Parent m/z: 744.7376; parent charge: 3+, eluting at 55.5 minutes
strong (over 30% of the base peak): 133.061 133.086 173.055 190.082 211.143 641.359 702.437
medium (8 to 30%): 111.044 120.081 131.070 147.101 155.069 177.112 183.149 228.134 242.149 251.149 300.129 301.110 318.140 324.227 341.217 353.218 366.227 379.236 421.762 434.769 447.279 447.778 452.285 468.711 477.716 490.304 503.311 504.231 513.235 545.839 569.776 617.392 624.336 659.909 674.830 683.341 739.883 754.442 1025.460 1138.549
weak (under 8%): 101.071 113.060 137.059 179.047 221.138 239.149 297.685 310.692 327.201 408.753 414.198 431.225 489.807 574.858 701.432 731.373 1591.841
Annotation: 173.055 -> y2-NH3 | 133.061 -> y1 | 641.359 -> y6 | 190.082 -> y2 | 1025.460 -> b10 | 468.711 -> b9-H2O²⁺ | 452.285 -> int(PLLQ) | 324.227 -> int(LLP) | 318.140 -> y3 | 341.217 -> int(ILN) | 739.883 -> b14²⁺ | 504.231 -> b10-H2O²⁺ | 1138.549 -> b11 | 300.129 -> y3-H2O | 477.716 -> b9²⁺ | 251.149 -> b2 | 683.341 -> b13²⁺ | 674.830 -> b13-NH3²⁺ | 301.110 -> y3-NH3 | 754.442 -> y7 | 569.776 -> b11²⁺ | 624.336 -> y6-NH3 | 513.235 -> b10²⁺ | 731.373 -> b14-NH3²⁺ | 1591.841 -> b15 | 431.225 -> y4 | 101.071 -> imm(Q) | 414.198 -> y4-NH3
Best hit: IHSENTGNTAILNLLPLLQGN
Certainty: near certain
PTMs: none
Molecular formula: C97H162N28O32
Monoisotopic mass: 2231.1910 Da
Error: -0.0 ppm
Intensity explained: 45%
Observed mass: 2231.191 Da
Order not fixed by the main ion series: I1-H2, S3-T9, L12-N13, P16-L17

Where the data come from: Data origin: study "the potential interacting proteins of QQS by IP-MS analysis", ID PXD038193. The specimen is from Arabidopsis thaliana. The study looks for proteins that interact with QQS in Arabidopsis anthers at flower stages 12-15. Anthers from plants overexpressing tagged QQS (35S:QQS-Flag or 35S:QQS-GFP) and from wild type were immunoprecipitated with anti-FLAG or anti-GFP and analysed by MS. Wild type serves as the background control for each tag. Sample details: material: anthers; time: flower stage 12-15; genotype: QQS overexpression (35S:QQS-Flag); extract: anti-FLAG immunoprecipitation. Cleaved with trypsin. Spectra from LTQ, fragmentation method HCD.